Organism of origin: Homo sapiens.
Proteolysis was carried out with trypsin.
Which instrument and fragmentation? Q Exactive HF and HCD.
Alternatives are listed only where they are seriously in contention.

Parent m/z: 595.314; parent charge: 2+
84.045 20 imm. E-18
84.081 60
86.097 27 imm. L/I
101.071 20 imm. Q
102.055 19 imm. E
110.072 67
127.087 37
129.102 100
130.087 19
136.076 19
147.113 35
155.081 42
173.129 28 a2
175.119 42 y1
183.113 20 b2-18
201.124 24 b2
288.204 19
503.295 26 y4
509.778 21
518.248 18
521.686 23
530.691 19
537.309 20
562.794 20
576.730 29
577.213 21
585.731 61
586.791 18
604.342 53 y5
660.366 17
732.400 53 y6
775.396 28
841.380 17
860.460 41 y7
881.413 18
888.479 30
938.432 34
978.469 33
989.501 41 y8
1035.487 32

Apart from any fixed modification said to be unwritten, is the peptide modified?
No, none.

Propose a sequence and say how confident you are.
VTEQQTSIQR
Match confidence: 99%
Runners-up: none found

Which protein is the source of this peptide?
Protein TALPID3 (KIAA0586, Q9BVV6), residues 209 to 218.